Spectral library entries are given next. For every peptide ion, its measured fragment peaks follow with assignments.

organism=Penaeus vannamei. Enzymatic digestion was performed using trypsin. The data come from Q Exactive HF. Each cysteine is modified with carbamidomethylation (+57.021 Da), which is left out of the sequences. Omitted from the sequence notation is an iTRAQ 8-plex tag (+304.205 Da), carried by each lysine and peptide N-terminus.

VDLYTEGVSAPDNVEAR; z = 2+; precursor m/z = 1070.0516
110.071 [7%]
136.075 [4%] [Imm-Y]
141.093 [4%]
143.101 [15%]
143.111 [5%]
145.099 [22%]
145.110 [8%]
147.109 [4%]
157.097 [4%] [internal-GV]
160.089 [4%]
161.110 [4%]
163.111 [6%]
175.119 [26%] [y1]
201.182 [27%]
203.183 [5%]
219.193 [16%]
221.193 [4%]
229.129 [5%] [y2-NH3]
246.156 [33%] [y2]
304.223 [7%]
305.209 [14%]
327.129 [5%] [internal-PDN]
375.198 [4%] [y3]
376.284 [11%] [a1]
404.278 [49%] [b1]
420.237 [7%]
426.201 [5%]
451.316 [5%]
458.284 [20%]
518.306 [4%]
519.305 [100%] [b2]
571.281 [7%] [y5-NH3]
588.310 [51%] [y5]
604.398 [4%] [a3]
632.388 [29%] [b3]
767.462 [5%] [a4]
795.462 [16%] [b4]
800.387 [19%] [y7]
801.400 [4%]
822.348 [4%]
852.461 [4%]
871.424 [8%] [y8]
878.490 [6%] [b5-H2O]
896.508 [4%] [b5]
958.463 [18%] [y9]
1025.548 [8%] [b6]
1058.530 [5%]
1061.553 [4%]
1062.021 [5%]
1082.566 [7%] [b7]
1114.543 [23%] [y11]
1181.626 [6%] [b8]
1243.583 [10%] [y12]
1244.607 [4%]
1250.648 [4%] [b9-H2O]
1344.635 [16%] [y13]
1507.691 [11%] [y14]
1620.800 [16%] [y15]
1621.776 [13%]
1735.802 [9%] [y16]
1736.799 [16%] [y16 isotope]
1737.842 [7%]
1834.856 [10%]
1835.888 [8%]
Certainty: 99%

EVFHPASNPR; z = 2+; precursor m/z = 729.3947
110.071 [87%] [Imm-H]
126.055 [10%]
127.038 [9%]
138.054 [15%]
139.086 [13%]
141.092 [18%]
143.100 [21%]
143.110 [12%]
145.099 [32%]
145.110 [12%]
147.110 [16%]
149.116 [10%]
159.103 [25%]
160.087 [16%]
161.110 [15%]
163.110 [35%]
175.119 [55%] [y1]
201.182 [85%]
203.183 [34%]
205.189 [11%]
219.192 [63%]
220.107 [12%]
221.193 [23%]
223.199 [13%]
251.148 [19%]
255.144 [19%] [y2-NH3]
272.170 [28%] [y2]
305.208 [26%]
317.173 [13%]
323.218 [43%]
336.169 [9%]
362.227 [14%]
370.169 [11%] [internal-PASN]
434.252 [100%] [b1]
451.311 [19%]
467.253 [14%]
472.236 [10%]
477.251 [20%]
505.325 [14%] [a2]
533.321 [49%] [b2]
624.303 [10%] [y6-NH3]
626.374 [11%]
629.312 [11%]
640.362 [10%]
641.336 [89%] [y6]
646.350 [20%]
665.847 [9%]
680.395 [36%] [b3]
708.884 [31%]
711.369 [11%]
712.360 [10%]
720.892 [10%] [prec-NH3²⁺]
721.874 [14%]
778.395 [41%] [y7]
789.447 [15%]
817.447 [23%] [b4]
925.451 [44%] [y8]
1024.532 [41%] [y9]
1040.453 [10%]
1136.543 [12%]
1153.568 [88%]
1239.600 [19%]
1313.669 [17%]
1315.661 [31%]
Certainty: 99%

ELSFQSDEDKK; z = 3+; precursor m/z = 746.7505
110.071 [20%]
136.075 [7%]
139.086 [8%]
141.093 [10%]
143.101 [28%]
143.110 [9%]
145.099 [36%]
145.110 [16%]
147.110 [12%]
149.116 [8%]
157.097 [6%]
158.081 [11%]
159.104 [8%]
160.088 [10%]
161.110 [12%]
163.097 [6%]
163.111 [20%]
175.119 [19%]
188.110 [8%]
188.150 [7%]
201.182 [100%]
203.183 [8%]
205.190 [7%]
219.192 [76%]
219.254 [10%]
221.193 [9%]
223.200 [7%]
253.078 [12%]
261.160 [5%]
305.210 [29%] [whole tag]
335.181 [6%]
404.274 [10%]
434.252 [46%] [b1]
441.245 [18%]
442.308 [12%] [y2²⁺]
451.315 [31%] [y1]
452.310 [9%]
468.266 [11%]
508.336 [6%]
519.341 [6%] [a2]
527.329 [14%]
528.322 [8%]
547.338 [20%] [b2]
579.412 [6%]
616.361 [12%] [b3-H2O]
634.372 [17%] [b3]
642.374 [8%]
644.387 [6%]
647.375 [7%]
647.485 [12%]
676.382 [15%]
719.431 [7%]
724.888 [8%]
728.382 [8%]
729.399 [11%] [y7²⁺]
909.500 [10%] [b5]
910.491 [6%]
938.486 [6%]
967.525 [21%]
1011.025 [7%]
1039.559 [7%]
1048.563 [7%]
1111.553 [11%] [b7]
1186.618 [11%]
Certainty: 99%